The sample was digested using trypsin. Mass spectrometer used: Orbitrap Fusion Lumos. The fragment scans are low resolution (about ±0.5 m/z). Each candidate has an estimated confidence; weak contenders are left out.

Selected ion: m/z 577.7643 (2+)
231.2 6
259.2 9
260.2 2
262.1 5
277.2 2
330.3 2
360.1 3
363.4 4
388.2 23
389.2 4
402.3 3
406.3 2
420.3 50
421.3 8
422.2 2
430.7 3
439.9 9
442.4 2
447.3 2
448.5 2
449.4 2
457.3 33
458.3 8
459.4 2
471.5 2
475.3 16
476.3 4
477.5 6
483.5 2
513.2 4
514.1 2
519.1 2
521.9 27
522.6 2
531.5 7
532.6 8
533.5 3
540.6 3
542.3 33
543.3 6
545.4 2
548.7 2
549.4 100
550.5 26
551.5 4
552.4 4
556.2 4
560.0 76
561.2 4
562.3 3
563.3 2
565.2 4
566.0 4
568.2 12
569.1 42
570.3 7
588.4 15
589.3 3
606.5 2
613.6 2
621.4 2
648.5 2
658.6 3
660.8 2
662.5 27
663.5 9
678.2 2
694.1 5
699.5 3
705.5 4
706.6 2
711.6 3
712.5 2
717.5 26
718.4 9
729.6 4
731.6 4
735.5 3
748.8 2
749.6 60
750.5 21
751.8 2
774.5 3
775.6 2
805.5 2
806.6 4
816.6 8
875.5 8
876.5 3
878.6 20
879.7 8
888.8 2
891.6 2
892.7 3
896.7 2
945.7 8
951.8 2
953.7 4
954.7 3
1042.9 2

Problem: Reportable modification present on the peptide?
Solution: Negative.

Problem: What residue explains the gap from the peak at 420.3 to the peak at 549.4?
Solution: Between the peaks lies a gap of 129.1, matching glutamate (E), for which the residue mass is 129.0.

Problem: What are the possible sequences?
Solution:
#1 EFESIEGTDK [firm]

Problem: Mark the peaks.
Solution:
259.2 b(2)-H2O
277.2 b(2)
363.4 y(3)
388.2 b(3)-H2O
389.2 b(3)-H2O isotope
406.3 b(3)
420.3 y(4)
421.3 y(4) isotope
439.9 y(8) 2+
475.3 b(4)-H2O
476.3 b(4)-H2O isotope
531.5 y(5)-H2O
549.4 y(5)
550.5 y(5) isotope
569.1 precursor-H2O 2+
588.4 b(5)-H2O
589.3 b(5)-H2O isotope
662.5 y(6)
663.5 y(6) isotope
717.5 b(6)-H2O
718.4 b(6)-H2O isotope
731.6 y(7)-H2O
735.5 b(6)
749.6 y(7)
750.5 y(7) isotope
774.5 b(7)-H2O
775.6 b(7)-H2O isotope
875.5 b(8)-H2O
876.5 b(8)-H2O isotope
878.6 y(8)
879.7 y(8) isotope

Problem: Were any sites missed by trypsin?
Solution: The peptide contains none.